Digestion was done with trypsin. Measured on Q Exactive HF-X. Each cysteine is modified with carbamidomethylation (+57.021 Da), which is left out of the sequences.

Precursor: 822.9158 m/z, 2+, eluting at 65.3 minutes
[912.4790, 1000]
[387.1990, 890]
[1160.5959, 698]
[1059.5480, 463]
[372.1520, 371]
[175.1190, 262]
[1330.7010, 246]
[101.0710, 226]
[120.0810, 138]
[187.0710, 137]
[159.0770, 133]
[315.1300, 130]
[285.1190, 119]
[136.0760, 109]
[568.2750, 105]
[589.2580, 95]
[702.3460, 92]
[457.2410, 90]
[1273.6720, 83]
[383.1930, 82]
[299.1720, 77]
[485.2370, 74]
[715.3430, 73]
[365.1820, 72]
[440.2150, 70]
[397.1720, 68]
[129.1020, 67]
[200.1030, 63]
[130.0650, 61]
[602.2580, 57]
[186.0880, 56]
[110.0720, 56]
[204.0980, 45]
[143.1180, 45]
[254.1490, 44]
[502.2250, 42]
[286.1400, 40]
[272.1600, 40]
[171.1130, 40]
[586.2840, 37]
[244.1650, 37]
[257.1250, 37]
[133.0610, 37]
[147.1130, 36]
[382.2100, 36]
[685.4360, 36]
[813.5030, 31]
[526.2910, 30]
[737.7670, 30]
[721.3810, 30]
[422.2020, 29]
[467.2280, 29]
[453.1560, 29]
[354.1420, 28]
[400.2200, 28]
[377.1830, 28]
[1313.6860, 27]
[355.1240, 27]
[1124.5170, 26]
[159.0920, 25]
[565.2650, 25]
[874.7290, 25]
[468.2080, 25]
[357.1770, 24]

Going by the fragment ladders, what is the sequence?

The precursor's neutral mass is 1643.817 Da, given m/z 822.9158 and charge 2+.

Here is the y series, read from the C-terminus and starting from water plus a proton (19.018):
y1 175.1190: +156.1012 = R
y3 387.1990: +212.0800 = a gap that may be D + P (this step gives no order)
y4 502.2250: +115.0260 = D
y5 589.2580: +87.0330 = S
y6 702.3460: +113.0880 = L/I
y8 912.4790: +210.1330 = a gap that may be L/I + P (this step gives no order)
y9 1059.5480: +147.0690 = F
y10 1160.5959: +101.0479 = T
y11 1273.6720: +113.0761 = L/I
y12 1330.7010: +57.0290 = G
Taking the last y ion from MH+ leaves 314.12 = a gap that may be Q + W (this step gives no order)

From the N-terminus, the b series, with one proton (1.007) as its origin:
b 187.0710: +186.0637 = a gap that may be W, or A + D, or E + G (this step gives no order)
b 315.1300: +128.0590 = Q
b 372.1520: +57.0220 = G
b 485.2370: +113.0850 = L/I
b 586.2840: +101.0470 = T

What the steps support is {186.0637}QGLTF{210.1330}LSD{212.0800}R; they leave the rest open. I and L are not distinguished.

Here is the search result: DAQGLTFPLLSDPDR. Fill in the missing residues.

- DA: calculated 186.064, observed 186.0637
- PL: calculated 210.137, observed 210.1330
- PD: calculated 212.080, observed 212.0800
Calculated mass 1643.816 Da; observed 1643.817 Da.

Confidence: firm
Matched peaks: 912.4790 (y8); 387.1990 (y3); 1160.5959 (y10); 1059.5480 (y9); 372.1520 (b4); 175.1190 (y1); 1330.7010 (y12); 101.0710 (immonium Q); 120.0810 (immonium F); 187.0710 (b2); 159.0770 (a2); 315.1300 (b3); 568.2750 (b6-H2O); 589.2580 (y5); 702.3460 (y6); 457.2410 (a5); 1273.6720 (y11); 299.1720 (int QGL); 485.2370 (b5); 715.3430 (b7-H2O); 200.1030 (int AQ); 186.0880 (int QG); 143.1180 (int GL-CO); 254.1490 (int GLT-H2O); 502.2250 (y4); 272.1600 (int GLT); 171.1130 (int GL); 586.2840 (b6); 257.1250 (int AQG); 526.2910 (int PLLSD); 467.2280 (b5-H2O); 354.1420 (b4-H2O); 400.2200 (int QGLT); 1313.6860 (y12-NH3); 355.1240 (b4-NH3); 468.2080 (b5-NH3)